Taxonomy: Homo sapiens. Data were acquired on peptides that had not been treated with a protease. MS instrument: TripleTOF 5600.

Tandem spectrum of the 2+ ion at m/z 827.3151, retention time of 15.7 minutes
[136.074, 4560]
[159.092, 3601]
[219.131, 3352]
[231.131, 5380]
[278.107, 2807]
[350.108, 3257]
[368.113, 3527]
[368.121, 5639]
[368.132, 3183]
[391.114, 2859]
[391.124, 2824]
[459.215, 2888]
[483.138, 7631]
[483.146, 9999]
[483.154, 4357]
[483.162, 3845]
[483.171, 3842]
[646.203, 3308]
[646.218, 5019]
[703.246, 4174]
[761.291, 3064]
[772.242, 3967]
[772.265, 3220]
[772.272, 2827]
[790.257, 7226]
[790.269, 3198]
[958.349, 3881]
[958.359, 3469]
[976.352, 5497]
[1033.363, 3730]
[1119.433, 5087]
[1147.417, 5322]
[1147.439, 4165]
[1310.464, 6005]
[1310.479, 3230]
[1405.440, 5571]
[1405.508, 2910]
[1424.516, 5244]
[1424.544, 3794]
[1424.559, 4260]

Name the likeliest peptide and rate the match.
DDHDYGSWGNYNNP (prob. 99%)

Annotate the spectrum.
b3 (368.12), b4 (483.15), b5 (646.20), b7 (790.27), b8 (976.35), b9 (1033.36), b10 (1147.42), b11 (1310.46), b12 (1424.52), y13-NH3²⁺ (761.29), b3-H2O (350.11), b7-H2O (772.24), b8-H2O (958.35), imm(Y) (136.07), imm(W) (159.09)